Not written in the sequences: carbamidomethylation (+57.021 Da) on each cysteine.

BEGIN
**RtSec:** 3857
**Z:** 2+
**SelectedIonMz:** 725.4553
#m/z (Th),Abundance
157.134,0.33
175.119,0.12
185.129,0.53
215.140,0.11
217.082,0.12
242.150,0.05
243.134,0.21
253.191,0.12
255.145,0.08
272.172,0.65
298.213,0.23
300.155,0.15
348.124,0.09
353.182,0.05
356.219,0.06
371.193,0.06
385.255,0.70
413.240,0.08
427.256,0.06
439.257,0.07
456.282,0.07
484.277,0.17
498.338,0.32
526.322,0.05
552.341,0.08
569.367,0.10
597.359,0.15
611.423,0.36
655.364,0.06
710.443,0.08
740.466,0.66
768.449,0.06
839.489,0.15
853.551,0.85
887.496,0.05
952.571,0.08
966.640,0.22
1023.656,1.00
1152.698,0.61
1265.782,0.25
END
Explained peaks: y1 = 175.119; y2 = 272.172; y3 = 385.255; y4 = 498.338; y5 = 611.423; y6 = 740.466; y7 = 853.551; y8 = 966.640; y9 = 1023.656; y10 = 1152.698; y11 = 1265.782; b2 = 185.129; b3 = 298.213; b4 = 427.256; b5 = 484.277; b6 = 597.359; b7 = 710.443; b8 = 839.489; b9 = 952.571; y2-NH3 = 255.145; a2 = 157.134; a5 = 456.282; a6 = 569.367; int. LE-CO = 215.140; int. LE = 243.134; int. LEG = 300.155; int. LLE = 356.219; int. LLEG = 413.240
Rank 1: ALLEGLLELLLPR [0.99]
Modified residues: none; Monoisotopic mass: 1448.8967 Da; Precursor mass error: -0.4 ppm; Share of listed intensity explained: 91%; Bonds covered: 11 of 12; Protein match: CD2 antigen cytoplasmic tail-binding protein 2 (CD2BP2, O95400); Protein positions: 156-168; Species: Homo sapiens; Order not fixed by the main ion series: A1-L2

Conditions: Organism of origin: Homo sapiens. Tandem mass spectra were obtained by HCD.